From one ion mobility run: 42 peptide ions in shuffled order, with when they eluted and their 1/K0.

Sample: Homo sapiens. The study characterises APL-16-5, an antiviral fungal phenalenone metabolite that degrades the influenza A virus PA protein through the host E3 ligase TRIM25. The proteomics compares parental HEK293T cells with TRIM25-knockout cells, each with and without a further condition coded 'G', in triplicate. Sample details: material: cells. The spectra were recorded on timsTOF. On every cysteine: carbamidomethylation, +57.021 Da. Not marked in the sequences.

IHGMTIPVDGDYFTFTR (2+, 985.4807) RT 69.6 min; 1/K0 = 1.184
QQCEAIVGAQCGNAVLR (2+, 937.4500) RT 37.6 min; 1/K0 = 1.139
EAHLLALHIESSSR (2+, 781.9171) RT 35.7 min; 1/K0 = 1.094
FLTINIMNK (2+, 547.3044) RT 60.7 min; 1/K0 = 0.875
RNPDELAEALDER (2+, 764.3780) RT 35.9 min; 1/K0 = 1.000
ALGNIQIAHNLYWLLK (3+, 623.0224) RT 80.3 min; 1/K0 = 0.885
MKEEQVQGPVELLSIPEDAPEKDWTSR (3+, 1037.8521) RT 66.6 min; 1/K0 = 1.083
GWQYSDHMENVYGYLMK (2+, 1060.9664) RT 64.5 min; 1/K0 = 1.229
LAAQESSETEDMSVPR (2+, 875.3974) RT 28.6 min; 1/K0 = 1.073
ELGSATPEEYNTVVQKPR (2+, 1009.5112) RT 31.8 min; 1/K0 = 1.198
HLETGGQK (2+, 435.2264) RT 4.0 min; 1/K0 = 0.773
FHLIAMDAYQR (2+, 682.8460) RT 48.4 min; 1/K0 = 1.010
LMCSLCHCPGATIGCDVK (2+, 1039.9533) RT 35.6 min; 1/K0 = 1.222
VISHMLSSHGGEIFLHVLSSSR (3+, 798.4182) RT 57.6 min; 1/K0 = 1.062
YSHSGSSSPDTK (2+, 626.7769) RT 6.4 min; 1/K0 = 0.916
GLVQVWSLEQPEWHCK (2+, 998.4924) RT 65.1 min; 1/K0 = 1.214
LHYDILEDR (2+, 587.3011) RT 37.4 min; 1/K0 = 0.938
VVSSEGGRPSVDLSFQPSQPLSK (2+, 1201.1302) RT 47.7 min; 1/K0 = 1.314
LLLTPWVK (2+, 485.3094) RT 68.0 min; 1/K0 = 0.817
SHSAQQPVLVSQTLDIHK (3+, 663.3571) RT 35.1 min; 1/K0 = 0.947
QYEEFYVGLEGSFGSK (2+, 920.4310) RT 68.6 min; 1/K0 = 1.132
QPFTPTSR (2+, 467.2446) RT 15.4 min; 1/K0 = 0.832
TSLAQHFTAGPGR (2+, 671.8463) RT 23.5 min; 1/K0 = 0.967
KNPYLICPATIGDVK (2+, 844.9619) RT 48.4 min; 1/K0 = 1.099
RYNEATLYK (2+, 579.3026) RT 13.9 min; 1/K0 = 0.915
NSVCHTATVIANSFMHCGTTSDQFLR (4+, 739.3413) RT 65.2 min; 1/K0 = 0.963
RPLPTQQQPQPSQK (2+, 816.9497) RT 8.9 min; 1/K0 = 1.057
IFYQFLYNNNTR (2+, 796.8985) RT 62.7 min; 1/K0 = 1.057
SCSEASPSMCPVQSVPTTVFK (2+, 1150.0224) RT 56.6 min; 1/K0 = 1.254
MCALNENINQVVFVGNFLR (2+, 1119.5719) RT 84.3 min; 1/K0 = 1.251
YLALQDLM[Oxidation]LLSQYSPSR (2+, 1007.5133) RT 82.1 min; 1/K0 = 1.197
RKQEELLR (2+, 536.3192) RT 7.9 min; 1/K0 = 0.896
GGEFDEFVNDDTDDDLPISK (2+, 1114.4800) RT 64.5 min; 1/K0 = 1.245
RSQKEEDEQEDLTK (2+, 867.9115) RT 7.4 min; 1/K0 = 1.074
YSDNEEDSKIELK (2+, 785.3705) RT 19.8 min; 1/K0 = 1.035
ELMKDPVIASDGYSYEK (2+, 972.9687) RT 42.0 min; 1/K0 = 1.192
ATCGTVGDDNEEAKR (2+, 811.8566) RT 7.4 min; 1/K0 = 1.067
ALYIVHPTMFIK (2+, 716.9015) RT 62.0 min; 1/K0 = 1.029
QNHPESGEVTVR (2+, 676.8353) RT 8.4 min; 1/K0 = 0.950
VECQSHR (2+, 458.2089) RT 2.0 min; 1/K0 = 0.793
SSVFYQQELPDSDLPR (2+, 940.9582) RT 56.2 min; 1/K0 = 1.137
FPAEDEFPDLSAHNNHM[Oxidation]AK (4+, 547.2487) RT 39.4 min; 1/K0 = 0.810